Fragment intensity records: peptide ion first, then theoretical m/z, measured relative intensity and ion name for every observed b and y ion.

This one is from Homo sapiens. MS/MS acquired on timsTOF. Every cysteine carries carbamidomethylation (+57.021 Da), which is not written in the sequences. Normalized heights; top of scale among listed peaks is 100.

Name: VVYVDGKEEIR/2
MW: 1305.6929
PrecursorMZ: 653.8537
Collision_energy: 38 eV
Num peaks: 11
288.203 21 y2
362.207 59 b3
546.288 35 y4
674.383 27 y5
731.405 73 y6
846.432 100 y7
890.462 29 b8
945.500 64 y8
1019.504 38 b9
1108.563 51 y9
1207.632 46 y10

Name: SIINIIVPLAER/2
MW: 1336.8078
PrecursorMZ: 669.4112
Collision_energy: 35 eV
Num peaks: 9
304.162 26 y2
428.250 29 b4
541.334 47 b5
585.336 35 y5
654.418 19 b6
684.404 100 y6
797.488 45 y7
910.572 12 y8
1024.615 31 y9

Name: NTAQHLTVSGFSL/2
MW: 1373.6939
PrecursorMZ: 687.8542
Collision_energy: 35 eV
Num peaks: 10
423.224 100 y4
510.256 9 y5
552.253 33 b5
609.324 59 y6
665.337 42 b6
766.384 11 b7
865.453 42 b8
952.485 22 b9
1009.506 65 b10
1156.575 32 b11

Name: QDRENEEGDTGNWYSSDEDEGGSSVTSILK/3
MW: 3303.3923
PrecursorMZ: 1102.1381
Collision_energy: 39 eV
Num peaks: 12
373.281 59 y3
400.194 100 b3
643.279 32 b5
660.429 7 y6
673.266 60 b12 2+
747.461 50 y7
847.838 79 b14 2+
948.536 18 y10
1178.939 47 b20 2+
1192.606 7 y12
1279.477 36 b23 2+
1345.525 36 b12

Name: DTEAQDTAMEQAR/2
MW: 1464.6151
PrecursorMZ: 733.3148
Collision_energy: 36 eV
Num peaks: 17
217.082 29 b2
346.124 53 b3
374.215 51 y3
417.162 17 b4
503.257 100 y4
545.220 15 b5
634.298 52 y5
660.247 28 b6
705.335 60 y6
761.295 23 b7
806.383 44 y7
832.332 43 b8
921.409 38 y8
963.372 33 b9
1049.468 51 y9
1120.505 89 y10
1249.548 20 y11

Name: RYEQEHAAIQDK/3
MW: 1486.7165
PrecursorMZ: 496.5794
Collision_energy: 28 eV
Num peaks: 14
422.191 52 b6 2+
449.214 49 b3
457.709 100 b7 2+
493.228 59 b8 2+
503.282 28 y4
549.770 33 b9 2+
574.320 45 y5
577.273 37 b4
613.799 43 b10 2+
645.357 12 y6
671.313 59 b11 2+
706.315 48 b5
782.416 35 y7
914.411 27 b7

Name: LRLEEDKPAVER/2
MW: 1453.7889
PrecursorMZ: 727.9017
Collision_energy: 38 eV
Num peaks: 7
512.319 73 b4
571.320 69 y5
699.415 52 y6
756.389 100 b6
981.536 10 b8
1072.527 50 y9
1280.684 36 b11

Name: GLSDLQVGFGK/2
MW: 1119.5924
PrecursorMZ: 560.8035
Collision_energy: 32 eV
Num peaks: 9
204.134 66 y2
351.203 100 y3
408.224 64 y4
486.256 86 b5
507.293 66 y5
635.351 67 y6
748.435 35 y7
863.462 55 y8
950.494 97 y9

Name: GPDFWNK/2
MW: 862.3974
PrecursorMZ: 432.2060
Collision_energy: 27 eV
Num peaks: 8
261.156 45 y2
270.108 29 b3
417.177 23 b4
447.235 35 y3
594.303 100 y4
709.330 71 y5
717.299 23 b6
806.383 28 y6

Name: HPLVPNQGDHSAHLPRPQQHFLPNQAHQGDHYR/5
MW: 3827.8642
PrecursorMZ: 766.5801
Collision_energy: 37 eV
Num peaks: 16
324.148 53 y5 2+
338.182 99 y2
447.271 72 b4
456.707 55 y7 2+
475.241 100 y3
647.290 59 y5
661.803 47 y11 2+
752.376 81 b14 2+
775.348 20 y6
791.879 21 y13 2+
843.447 19 b8
912.407 26 y7
924.438 82 y15 2+
958.474 35 b9
1095.533 26 b10
1225.546 32 y10

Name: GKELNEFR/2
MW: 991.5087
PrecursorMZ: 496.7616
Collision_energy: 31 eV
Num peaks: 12
186.124 5 b2
315.166 11 b3
322.187 13 y2
428.250 10 b4
451.230 8 y3
542.293 8 b5
565.273 25 y4
671.336 4 b6
678.357 61 y5
807.400 100 y6
818.404 5 b7
935.495 5 y7

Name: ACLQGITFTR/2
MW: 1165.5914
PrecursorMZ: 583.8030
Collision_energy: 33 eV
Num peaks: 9
232.075 70 b2
345.159 79 b3
423.235 79 y3
524.283 100 y4
530.239 7 b5
637.367 83 y5
694.388 98 y6
822.447 65 y7
935.531 56 y8

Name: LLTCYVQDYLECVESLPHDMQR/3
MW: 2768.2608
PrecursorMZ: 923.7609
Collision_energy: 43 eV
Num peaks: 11
303.178 47 y2
686.304 59 y5
783.357 100 y6
807.374 74 y13 2+
878.444 43 b7
896.441 44 y7
983.473 43 y8
1010.449 53 y16 2+
1059.983 75 y17 2+
1112.515 7 y9
1272.054 75 y20 2+